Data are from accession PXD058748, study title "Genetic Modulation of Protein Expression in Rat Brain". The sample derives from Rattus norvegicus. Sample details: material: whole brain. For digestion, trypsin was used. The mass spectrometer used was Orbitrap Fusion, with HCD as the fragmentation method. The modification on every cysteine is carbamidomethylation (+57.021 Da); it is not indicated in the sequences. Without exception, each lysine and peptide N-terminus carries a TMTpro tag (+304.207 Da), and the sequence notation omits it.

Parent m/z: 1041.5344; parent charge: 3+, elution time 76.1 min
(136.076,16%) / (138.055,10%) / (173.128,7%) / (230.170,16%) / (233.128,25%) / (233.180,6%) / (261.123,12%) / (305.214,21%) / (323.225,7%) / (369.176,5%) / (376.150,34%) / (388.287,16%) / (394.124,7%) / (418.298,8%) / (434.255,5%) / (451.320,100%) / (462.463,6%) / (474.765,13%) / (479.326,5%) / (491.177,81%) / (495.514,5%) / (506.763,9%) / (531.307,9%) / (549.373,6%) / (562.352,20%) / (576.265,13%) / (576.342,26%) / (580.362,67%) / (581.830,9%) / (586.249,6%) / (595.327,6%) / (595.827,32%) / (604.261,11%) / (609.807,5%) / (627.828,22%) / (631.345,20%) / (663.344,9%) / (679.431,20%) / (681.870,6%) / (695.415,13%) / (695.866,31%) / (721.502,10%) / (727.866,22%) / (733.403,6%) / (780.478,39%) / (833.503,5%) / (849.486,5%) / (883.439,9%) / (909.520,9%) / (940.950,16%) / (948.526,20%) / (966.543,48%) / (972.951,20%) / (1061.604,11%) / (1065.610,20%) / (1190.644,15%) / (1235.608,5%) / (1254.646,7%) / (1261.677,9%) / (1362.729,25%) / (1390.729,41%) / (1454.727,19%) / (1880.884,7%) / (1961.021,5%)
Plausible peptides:
  RDFM(+15.99)AALEAEPYDDIVGETVEK (almost certain)
Mods: oxidation on M4
Backbone bonds with an ion: 13 of 21
Order not fixed by the main ion series: R1-D2, F3-A6, L7-E8, P11-D14
Interpreted peaks:
(136.076,16%) "Y immonium" / (138.055,10%) "?" / (173.128,7%) "?" / (230.170,16%) "?" / (233.128,25%) "PY-CO internal" / (233.180,6%) "?" / (261.123,12%) "PY internal" / (305.214,21%) "whole tag" / (323.225,7%) "?" / (369.176,5%) "?" / (376.150,34%) "PYD internal" / (388.287,16%) "?" / (394.124,7%) "YDD internal" / (418.298,8%) "?" / (434.255,5%) "?" / (451.320,100%) "y1" / (462.463,6%) "?" / (474.765,13%) "y6-H2O(2+)" / (479.326,5%) "?" / (491.177,81%) "PYDD internal" / (495.514,5%) "?" / (506.763,9%) "b6(2+)" / (531.307,9%) "?" / (549.373,6%) "?" / (562.352,20%) "y2-H2O" / (576.265,13%) "?" / (576.342,26%) "b2" / (580.362,67%) "y2" / (581.830,9%) "?" / (586.249,6%) "?" / (595.327,6%) "?" / (595.827,32%) "?" / (604.261,11%) "PYDDI internal" / (609.807,5%) "?" / (627.828,22%) "b8(2+)" / (631.345,20%) "?" / (663.344,9%) "b9(2+)" / (679.431,20%) "y3" / (681.870,6%) "?" / (695.415,13%) "a3" / (695.866,31%) "y10-H2O(2+)" / (721.502,10%) "?" / (727.866,22%) "b10(2+)" / (733.403,6%) "?" / (780.478,39%) "y4" / (833.503,5%) "?" / (849.486,5%) "?" / (883.439,9%) "?" / (909.520,9%) "y5" / (940.950,16%) "?" / (948.526,20%) "y6-H2O" / (966.543,48%) "y6" / (972.951,20%) "b14(2+)" / (1061.604,11%) "b7-CH4SO" / (1065.610,20%) "y7" / (1190.644,15%) "b8-CH4SO" / (1235.608,5%) "?" / (1254.646,7%) "b8" / (1261.677,9%) "b9-CH4SO" / (1362.729,25%) "?" / (1390.729,41%) "y10-H2O" / (1454.727,19%) "b10" / (1880.884,7%) "?" / (1961.021,5%) "?"